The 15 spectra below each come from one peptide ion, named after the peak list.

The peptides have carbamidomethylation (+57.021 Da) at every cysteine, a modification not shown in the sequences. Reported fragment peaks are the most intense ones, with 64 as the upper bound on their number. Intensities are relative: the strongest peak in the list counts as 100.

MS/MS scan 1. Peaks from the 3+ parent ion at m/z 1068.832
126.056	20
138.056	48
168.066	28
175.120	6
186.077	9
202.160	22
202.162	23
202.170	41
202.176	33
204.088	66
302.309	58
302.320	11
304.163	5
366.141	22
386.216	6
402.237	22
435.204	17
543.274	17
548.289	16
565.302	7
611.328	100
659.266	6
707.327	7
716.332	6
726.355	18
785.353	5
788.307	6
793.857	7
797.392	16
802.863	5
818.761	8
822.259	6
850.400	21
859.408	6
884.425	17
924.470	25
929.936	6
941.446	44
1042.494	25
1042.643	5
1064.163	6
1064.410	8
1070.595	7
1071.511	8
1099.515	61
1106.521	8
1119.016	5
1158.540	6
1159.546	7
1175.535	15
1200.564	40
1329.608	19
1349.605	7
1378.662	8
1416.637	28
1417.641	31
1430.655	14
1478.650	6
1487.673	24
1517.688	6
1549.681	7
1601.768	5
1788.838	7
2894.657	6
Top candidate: MGPTRPASCLSGSQSSLASETGTGSADPQGGPR
Reliability: 99%
Peak assignments: 175.120 (y1), 386.216 (y4), 611.328 (y6), 726.355 (y7), 797.392 (y8), 884.425 (y9), 941.446 (y10), 1042.494 (y11), 1099.515 (y12), 1200.564 (y13), 1329.608 (y14), 1416.637 (y15), 1487.673 (y16), 543.274 (b5), 1071.511 (b10), 1158.540 (b11), 1430.655 (b14), 1517.688 (b15), 802.863 (b16²⁺), 859.408 (b17²⁺), 1788.838 (b18), 793.857 (b16-H2O²⁺), 850.400 (b17-H2O²⁺), 929.936 (b19-NH3²⁺), 1159.546 (b11 13C), 1417.641 (y15 13C)

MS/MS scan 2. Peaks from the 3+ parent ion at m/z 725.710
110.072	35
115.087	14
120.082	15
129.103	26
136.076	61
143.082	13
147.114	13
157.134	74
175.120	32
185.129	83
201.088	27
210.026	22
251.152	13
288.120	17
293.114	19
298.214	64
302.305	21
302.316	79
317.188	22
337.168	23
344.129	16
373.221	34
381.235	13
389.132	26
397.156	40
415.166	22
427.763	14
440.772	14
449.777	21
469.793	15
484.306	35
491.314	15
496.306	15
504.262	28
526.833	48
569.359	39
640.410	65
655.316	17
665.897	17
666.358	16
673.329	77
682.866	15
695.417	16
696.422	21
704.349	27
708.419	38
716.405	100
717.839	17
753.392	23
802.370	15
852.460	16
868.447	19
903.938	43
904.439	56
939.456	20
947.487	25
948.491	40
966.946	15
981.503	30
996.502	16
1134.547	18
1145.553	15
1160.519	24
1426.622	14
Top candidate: ALLAPLVAHEASEAEPGSQER
Reliability: 90%
Peak assignments: 175.120 (y1), 673.329 (y6), 337.168 (y6²⁺), 802.370 (y7), 1160.519 (y11), 1426.622 (y13), 903.938 (y17²⁺), 939.456 (y18²⁺), 185.129 (b2), 298.214 (b3), 655.316 (y6-H2O), 157.134 (a2), 288.120 (internal EAS), 110.072 (imm(H)), 904.439 (y17²⁺ 13C)

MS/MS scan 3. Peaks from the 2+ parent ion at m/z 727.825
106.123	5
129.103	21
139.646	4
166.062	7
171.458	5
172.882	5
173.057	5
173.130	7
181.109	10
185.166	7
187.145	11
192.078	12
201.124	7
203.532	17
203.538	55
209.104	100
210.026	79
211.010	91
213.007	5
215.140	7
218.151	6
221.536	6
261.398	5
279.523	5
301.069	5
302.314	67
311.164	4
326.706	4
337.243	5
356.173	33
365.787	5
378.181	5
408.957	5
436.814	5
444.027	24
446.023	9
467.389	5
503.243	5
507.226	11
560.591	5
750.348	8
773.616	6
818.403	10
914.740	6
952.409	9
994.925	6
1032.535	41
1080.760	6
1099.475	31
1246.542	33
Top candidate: AHFFSDKDECAK
Reliability: 99%
Peak assignments: 218.151 (y2), 378.181 (y3), 507.226 (y4), 750.348 (y6), 952.409 (y8), 1099.475 (y9), 1246.542 (y10), 209.104 (b2), 356.173 (b3), 503.243 (b4), 129.103 (y1-H2O), 201.124 (y2-NH3), 181.109 (a2)

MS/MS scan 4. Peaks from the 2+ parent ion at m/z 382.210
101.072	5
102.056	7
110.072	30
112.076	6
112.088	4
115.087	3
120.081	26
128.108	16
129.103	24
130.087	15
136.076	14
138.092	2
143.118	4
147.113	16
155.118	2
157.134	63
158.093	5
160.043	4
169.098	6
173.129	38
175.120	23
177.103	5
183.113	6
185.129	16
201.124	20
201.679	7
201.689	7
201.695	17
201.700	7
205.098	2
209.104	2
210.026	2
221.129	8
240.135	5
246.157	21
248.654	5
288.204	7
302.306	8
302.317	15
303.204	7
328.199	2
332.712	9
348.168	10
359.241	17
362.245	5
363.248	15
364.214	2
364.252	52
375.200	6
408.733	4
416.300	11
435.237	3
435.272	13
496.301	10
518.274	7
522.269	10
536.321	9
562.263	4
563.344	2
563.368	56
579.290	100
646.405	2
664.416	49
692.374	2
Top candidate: ALGFEAR
Reliability: 99%
Peak assignments: 175.120 (y1), 246.157 (y2), 375.200 (y3), 522.269 (y4), 579.290 (y5), 692.374 (y6), 185.129 (b2), 158.093 (y1-NH3), 562.263 (y5-NH3), 157.134 (a2), 102.056 (imm(E)), 112.088 (imm(R-NH3)), 120.081 (imm(F))

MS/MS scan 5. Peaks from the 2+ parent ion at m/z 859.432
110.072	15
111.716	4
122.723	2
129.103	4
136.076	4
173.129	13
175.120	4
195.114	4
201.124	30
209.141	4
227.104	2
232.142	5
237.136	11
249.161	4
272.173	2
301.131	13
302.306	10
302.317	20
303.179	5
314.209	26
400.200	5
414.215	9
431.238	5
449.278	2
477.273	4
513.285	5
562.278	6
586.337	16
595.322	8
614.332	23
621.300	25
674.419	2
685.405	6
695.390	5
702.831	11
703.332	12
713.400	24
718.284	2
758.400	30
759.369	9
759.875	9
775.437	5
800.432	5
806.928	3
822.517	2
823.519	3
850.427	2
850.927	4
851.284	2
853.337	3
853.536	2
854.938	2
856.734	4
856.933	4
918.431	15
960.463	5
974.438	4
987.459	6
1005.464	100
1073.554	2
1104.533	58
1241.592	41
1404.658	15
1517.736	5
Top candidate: TVLYHVSCPVMQAGR
Reliability: 99%
Peak assignments: 175.120 (y1), 232.142 (y2), 303.179 (y3), 431.238 (y4), 562.278 (y5), 758.400 (y7), 918.431 (y8), 1005.464 (y9), 1104.533 (y10), 1241.592 (y11), 621.300 (y11²⁺), 1404.658 (y12), 702.831 (y12²⁺), 1517.736 (y13), 759.369 (y13²⁺), 201.124 (b2), 314.209 (b3), 477.273 (b4), 614.332 (b5), 713.400 (b6), 800.432 (b7), 960.463 (b8), 414.215 (y4-NH3), 987.459 (y9-H2O), 695.390 (b6-H2O), 173.129 (a2), 449.278 (a4), 586.337 (a5), 685.405 (a6), 850.427 (p-H2O²⁺), 850.927 (p-NH3²⁺), 209.141 (internal HV-CO), 237.136 (internal HV), 301.131 (internal YH), 400.200 (internal YHV), 513.285 (internal VLYH), 110.072 (imm(H)), 136.076 (imm(Y)), 703.332 (y12²⁺ 13C), 759.875 (y13²⁺ 13C)

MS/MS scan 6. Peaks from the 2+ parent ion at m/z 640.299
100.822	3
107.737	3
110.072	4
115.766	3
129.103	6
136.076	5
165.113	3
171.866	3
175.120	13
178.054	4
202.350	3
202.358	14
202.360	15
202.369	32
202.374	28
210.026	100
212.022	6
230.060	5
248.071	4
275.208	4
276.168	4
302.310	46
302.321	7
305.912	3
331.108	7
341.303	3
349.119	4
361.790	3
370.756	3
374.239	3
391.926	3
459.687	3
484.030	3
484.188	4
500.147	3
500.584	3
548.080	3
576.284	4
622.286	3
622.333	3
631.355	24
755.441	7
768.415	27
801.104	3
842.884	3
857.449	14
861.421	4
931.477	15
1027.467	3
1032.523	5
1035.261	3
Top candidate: CSTYHNQLTR
Reliability: 99%
Peak assignments: 175.120 (y1), 276.168 (y2), 631.355 (y5), 768.415 (y6), 931.477 (y7), 1032.523 (y8), 248.071 (b2), 349.119 (b3), 230.060 (b2-H2O), 331.108 (b3-H2O), 110.072 (imm(H)), 136.076 (imm(Y))

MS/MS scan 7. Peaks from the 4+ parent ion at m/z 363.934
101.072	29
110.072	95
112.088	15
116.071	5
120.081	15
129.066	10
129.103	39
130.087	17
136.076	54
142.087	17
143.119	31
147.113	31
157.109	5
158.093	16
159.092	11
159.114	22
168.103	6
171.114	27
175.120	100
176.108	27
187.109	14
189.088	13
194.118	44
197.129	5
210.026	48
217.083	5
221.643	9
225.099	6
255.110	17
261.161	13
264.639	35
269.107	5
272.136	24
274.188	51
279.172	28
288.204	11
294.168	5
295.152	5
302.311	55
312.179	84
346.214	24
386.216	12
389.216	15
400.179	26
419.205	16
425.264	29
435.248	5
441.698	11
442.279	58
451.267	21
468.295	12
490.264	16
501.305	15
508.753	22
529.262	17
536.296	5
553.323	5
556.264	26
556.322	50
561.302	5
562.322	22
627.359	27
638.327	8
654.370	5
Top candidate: DRFHQDTQLHR
Reliability: 99%
Peak assignments: 175.120 (y1), 312.179 (y2), 425.264 (y3), 553.323 (y4), 654.370 (y5), 272.136 (b2), 419.205 (b3), 556.264 (b4), 400.179 (b6²⁺), 157.109 (y1-H2O), 158.093 (y1-NH3), 294.168 (y2-H2O), 295.152 (y2-NH3), 536.296 (y4-NH3), 508.753 (y8-H2O²⁺), 255.110 (b2-NH3), 441.698 (b7-H2O²⁺), 101.072 (imm(Q)), 110.072 (imm(H)), 112.088 (imm(R-NH3)), 120.081 (imm(F))

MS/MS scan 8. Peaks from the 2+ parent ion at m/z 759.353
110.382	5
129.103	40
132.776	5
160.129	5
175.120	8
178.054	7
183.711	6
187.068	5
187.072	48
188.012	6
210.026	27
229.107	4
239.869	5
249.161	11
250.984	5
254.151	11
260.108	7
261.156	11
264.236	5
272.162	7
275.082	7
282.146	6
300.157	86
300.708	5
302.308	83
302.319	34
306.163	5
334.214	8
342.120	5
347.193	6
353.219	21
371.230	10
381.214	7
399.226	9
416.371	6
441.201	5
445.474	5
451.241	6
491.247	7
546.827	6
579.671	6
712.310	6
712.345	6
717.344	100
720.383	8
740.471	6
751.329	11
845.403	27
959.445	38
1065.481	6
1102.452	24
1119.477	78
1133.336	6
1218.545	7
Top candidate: EGLVCNGAPETENK
Reliability: 99%
Peak assignments: 261.156 (y2), 491.247 (y4), 717.344 (y6), 845.403 (y8), 959.445 (y9), 1119.477 (y10), 1218.545 (y11), 187.072 (b2), 300.157 (b3), 399.226 (b4), 129.103 (y1-H2O), 1102.452 (y10-NH3), 282.146 (b3-H2O), 381.214 (b4-H2O), 712.310 (b7-H2O), 272.162 (a3), 371.230 (a4), 260.108 (internal VC), 275.082 (internal CN)

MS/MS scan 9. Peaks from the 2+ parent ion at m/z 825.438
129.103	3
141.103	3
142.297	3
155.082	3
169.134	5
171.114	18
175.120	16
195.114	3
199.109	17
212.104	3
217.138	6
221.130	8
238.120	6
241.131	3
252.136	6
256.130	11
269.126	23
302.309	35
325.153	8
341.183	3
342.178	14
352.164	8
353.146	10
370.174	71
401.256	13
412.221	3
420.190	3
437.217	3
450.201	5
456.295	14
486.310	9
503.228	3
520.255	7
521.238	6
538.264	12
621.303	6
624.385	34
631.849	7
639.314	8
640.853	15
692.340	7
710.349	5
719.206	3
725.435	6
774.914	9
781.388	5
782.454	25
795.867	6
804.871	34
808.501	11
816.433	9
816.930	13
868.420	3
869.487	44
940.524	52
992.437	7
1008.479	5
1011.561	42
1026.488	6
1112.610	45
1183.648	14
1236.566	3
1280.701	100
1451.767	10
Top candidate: TPGNPATAASGTPAPLAR
Reliability: 99%
Peak assignments: 175.120 (y1), 456.295 (y4), 624.385 (y6), 725.435 (y7), 782.454 (y8), 869.487 (y9), 940.524 (y10), 1011.561 (y11), 1112.610 (y12), 1183.648 (y13), 1280.701 (y14), 640.853 (y14²⁺), 1451.767 (y16), 774.914 (y17²⁺), 199.109 (b2), 256.130 (b3), 370.174 (b4), 538.264 (b6), 639.314 (b7), 710.349 (b8), 781.388 (b9), 868.420 (b10), 1026.488 (b12), 631.849 (y14-H2O²⁺), 238.120 (b3-H2O), 352.164 (b4-H2O), 353.146 (b4-NH3), 450.201 (b5-NH3), 520.255 (b6-H2O), 521.238 (b6-NH3), 621.303 (b7-H2O), 692.340 (b8-H2O), 1008.479 (b12-H2O), 171.114 (a2), 342.178 (a4), 816.433 (p-H2O²⁺), 816.930 (p-NH3²⁺), 155.082 (internal PG), 212.104 (internal NP), 269.126 (internal PGN), 341.183 (internal PATA), 412.221 (internal PATAA), 437.217 (internal PGNPA)

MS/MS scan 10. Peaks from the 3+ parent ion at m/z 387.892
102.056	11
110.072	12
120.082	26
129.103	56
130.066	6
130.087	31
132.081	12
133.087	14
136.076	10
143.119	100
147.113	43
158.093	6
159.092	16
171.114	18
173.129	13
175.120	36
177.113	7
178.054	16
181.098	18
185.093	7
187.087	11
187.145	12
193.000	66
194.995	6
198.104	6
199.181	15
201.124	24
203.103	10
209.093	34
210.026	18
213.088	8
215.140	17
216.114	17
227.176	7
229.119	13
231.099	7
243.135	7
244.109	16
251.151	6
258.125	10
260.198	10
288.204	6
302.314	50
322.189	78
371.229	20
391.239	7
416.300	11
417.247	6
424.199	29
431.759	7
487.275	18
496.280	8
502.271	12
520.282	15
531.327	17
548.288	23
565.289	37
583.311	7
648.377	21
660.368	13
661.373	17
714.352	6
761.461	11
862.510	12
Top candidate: AVETLKEMIK
Reliability: 99%
Peak assignments: 147.113 (y1), 260.198 (y2), 391.239 (y3), 520.282 (y4), 648.377 (y5), 761.461 (y6), 862.510 (y7), 431.759 (y7²⁺), 496.280 (y8²⁺), 171.114 (b2), 129.103 (y1-H2O), 130.087 (y1-NH3), 502.271 (y4-H2O), 487.275 (y8-H2O²⁺), 143.119 (a2), 371.229 (internal LKE), 102.056 (imm(E))

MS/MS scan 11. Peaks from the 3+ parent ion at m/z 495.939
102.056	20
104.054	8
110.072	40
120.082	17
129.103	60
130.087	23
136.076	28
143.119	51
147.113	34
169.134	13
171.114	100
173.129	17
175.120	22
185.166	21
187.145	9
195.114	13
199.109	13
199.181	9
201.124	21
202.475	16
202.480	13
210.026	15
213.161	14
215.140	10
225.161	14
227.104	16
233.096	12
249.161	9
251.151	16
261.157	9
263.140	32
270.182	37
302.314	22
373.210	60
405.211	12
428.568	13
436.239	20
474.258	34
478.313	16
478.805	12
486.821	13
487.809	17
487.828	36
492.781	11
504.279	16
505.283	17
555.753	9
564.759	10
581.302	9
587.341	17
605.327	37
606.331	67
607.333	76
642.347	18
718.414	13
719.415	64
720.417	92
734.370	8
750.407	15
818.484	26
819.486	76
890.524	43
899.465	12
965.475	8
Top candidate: HLKVEEYITPEK
Reliability: 99%
Peak assignments: 147.113 (y1), 373.210 (y3), 474.258 (y4), 587.341 (y5), 750.407 (y6), 251.151 (b2), 478.313 (b4), 899.465 (b7), 129.103 (y1-H2O), 130.087 (y1-NH3), 102.056 (imm(E)), 110.072 (imm(H)), 136.076 (imm(Y))

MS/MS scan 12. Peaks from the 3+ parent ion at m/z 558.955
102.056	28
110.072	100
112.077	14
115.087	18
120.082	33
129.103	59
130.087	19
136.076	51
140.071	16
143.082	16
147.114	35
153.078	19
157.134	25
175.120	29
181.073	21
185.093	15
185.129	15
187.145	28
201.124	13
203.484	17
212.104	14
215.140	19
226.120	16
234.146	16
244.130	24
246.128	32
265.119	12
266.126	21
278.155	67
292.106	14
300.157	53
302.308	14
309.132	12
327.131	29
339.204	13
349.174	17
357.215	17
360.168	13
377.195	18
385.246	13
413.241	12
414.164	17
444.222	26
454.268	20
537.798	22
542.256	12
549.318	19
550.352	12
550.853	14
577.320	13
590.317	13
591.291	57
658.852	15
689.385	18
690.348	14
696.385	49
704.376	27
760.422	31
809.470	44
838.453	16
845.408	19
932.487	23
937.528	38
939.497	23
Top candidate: QTEYTLTGLKFDMK
Reliability: 90%
Peak assignments: 147.114 (y1), 278.155 (y2), 838.453 (y7), 939.497 (y8), 577.320 (y10²⁺), 658.852 (y11²⁺), 129.103 (y1-H2O), 130.087 (y1-NH3), 212.104 (b2-H2O), 690.348 (b12-H2O²⁺), 102.056 (imm(E)), 120.082 (imm(F)), 136.076 (imm(Y))

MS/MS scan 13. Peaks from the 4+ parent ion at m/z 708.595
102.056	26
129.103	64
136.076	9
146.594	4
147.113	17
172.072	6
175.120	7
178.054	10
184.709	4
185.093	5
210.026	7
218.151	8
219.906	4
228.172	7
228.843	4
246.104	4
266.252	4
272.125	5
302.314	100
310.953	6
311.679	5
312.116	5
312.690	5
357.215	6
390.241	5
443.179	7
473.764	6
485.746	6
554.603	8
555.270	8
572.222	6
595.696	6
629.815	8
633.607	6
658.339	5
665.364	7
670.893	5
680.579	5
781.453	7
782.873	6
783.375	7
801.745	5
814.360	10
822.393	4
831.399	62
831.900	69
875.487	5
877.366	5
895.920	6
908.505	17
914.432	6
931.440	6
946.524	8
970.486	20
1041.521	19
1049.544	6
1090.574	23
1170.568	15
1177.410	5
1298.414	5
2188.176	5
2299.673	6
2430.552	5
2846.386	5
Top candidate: VKEPSQETAAEPSEEEGSAASKEELAK
Reliability: 90%
Peak assignments: 147.113 (y1), 218.151 (y2), 875.487 (y8), 946.524 (y9), 473.764 (y9²⁺), 1090.574 (y11), 782.873 (y15²⁺), 831.399 (y16²⁺), 554.603 (y16³⁺), 895.920 (y17²⁺), 931.440 (y18²⁺), 228.172 (b2), 357.215 (b3), 970.486 (b9), 485.746 (b9²⁺), 1041.521 (b10), 1170.568 (b11), 129.103 (y1-H2O), 822.393 (y16-H2O²⁺), 272.125 (internal AAE), 443.179 (internal EPSE), 572.222 (internal PSEEE), 102.056 (imm(E)), 783.375 (y15²⁺ 13C), 831.900 (y16²⁺ 13C)

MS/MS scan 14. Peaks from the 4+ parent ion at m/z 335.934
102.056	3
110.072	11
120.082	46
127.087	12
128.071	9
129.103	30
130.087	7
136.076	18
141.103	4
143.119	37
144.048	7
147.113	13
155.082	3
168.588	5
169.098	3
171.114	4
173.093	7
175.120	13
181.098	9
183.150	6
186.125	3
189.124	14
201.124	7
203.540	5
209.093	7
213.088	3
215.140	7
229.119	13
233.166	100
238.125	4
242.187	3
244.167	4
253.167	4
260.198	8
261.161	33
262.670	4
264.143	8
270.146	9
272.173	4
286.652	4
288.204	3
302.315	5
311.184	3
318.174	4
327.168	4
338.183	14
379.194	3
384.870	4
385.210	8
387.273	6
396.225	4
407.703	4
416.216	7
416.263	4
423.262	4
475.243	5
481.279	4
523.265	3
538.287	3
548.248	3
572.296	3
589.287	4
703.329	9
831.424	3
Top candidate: GLEPLKNNHYR
Reliability: 99%
Peak assignments: 175.120 (y1), 338.183 (y2), 475.243 (y3), 238.125 (y3²⁺), 589.287 (y4), 703.329 (y5), 831.424 (y6), 416.216 (y6²⁺), 171.114 (b2), 407.703 (y6-NH3²⁺), 311.184 (b6-NH3²⁺), 143.119 (a2), 102.056 (imm(E)), 110.072 (imm(H)), 136.076 (imm(Y))

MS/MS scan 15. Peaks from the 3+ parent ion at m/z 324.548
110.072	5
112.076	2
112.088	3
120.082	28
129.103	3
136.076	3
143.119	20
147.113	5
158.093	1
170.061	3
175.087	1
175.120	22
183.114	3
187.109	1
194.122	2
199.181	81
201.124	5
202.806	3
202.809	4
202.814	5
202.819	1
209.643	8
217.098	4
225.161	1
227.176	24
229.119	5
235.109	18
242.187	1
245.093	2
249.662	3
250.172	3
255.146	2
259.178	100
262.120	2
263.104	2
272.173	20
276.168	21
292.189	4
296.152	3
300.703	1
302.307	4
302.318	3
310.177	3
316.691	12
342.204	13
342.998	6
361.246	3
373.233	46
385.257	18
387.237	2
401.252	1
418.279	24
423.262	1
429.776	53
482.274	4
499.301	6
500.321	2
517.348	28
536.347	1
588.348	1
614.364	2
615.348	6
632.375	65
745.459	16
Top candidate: LIDLTKIR
Reliability: 85%
Not ruled out: IILTGQKAK [5%]
More than one peptide fits the precursor and some of the fragments.
Peak assignments (best match): 175.120 (y1), 517.348 (y4), 259.178 (y4²⁺), 745.459 (y6), 373.233 (y6²⁺), 429.776 (y7²⁺), 227.176 (b2), 342.204 (b3), 158.093 (y1-NH3), 500.321 (y4-NH3), 250.172 (y4-H2O²⁺), 199.181 (a2), 201.124 (internal ID-CO), 229.119 (internal ID), 242.187 (internal KI), 112.088 (imm(R-NH3))

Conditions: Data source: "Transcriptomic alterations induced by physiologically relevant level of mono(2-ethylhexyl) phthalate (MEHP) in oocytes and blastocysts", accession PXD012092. Organism(s): Bos taurus. Pooled oocytes lysed in 8 M urea, reduced, alkylated, trypsin digested, desalted on Oasis HLB; nanoAcquity UPLC with a T3 HSS C18 column and a 155 min gradient; Q Exactive HF, DDA Top20. The sample: material: in vitro matured oocytes (pool of 200). Digestion of the proteins employed trypsin.